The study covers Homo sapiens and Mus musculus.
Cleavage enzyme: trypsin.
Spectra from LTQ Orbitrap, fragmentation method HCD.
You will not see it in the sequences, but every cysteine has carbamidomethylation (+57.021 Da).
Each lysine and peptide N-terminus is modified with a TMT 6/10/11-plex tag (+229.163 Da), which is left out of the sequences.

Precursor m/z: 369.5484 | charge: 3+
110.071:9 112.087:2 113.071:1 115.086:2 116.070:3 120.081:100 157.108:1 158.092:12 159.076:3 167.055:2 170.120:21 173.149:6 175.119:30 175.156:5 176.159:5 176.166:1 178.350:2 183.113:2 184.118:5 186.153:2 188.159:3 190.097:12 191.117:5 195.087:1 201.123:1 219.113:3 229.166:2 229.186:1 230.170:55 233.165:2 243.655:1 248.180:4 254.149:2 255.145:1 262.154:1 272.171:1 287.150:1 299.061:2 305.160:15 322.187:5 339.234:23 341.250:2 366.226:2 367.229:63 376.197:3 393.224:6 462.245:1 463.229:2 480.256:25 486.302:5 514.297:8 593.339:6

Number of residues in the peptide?
Number of residues: 7.

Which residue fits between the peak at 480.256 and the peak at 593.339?
Spacing 113.083 -> leucine or isoleucine (L/I), residue mass 113.084.

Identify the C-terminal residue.
Arginine, symbol R.

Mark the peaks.
y1 +R = 175.119; y2 +F = 322.187; y3 +A = 393.224; y4 +S = 480.256; y5 +L = 593.339; b1 +H = 367.229; b1(2+) = 184.118; b2 +F = 514.297; y1-H2O = 157.108; y1-NH3 = 158.092; y2-NH3 = 305.160; y3-NH3 = 376.197; y4-H2O = 462.245; y4-NH3 = 463.229; a1 = 339.234; a2 = 486.302; SA internal = 159.076; LS-H2O internal = 183.113; AF-CO internal = 191.117; LS internal = 201.123; AF internal = 219.113; immonium H = 110.071; immonium R-NH3 = 112.087; immonium F = 120.081; whole tag = 230.170

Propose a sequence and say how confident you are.
HFLSAFR
Estimated probability: 0.99

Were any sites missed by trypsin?
It has none.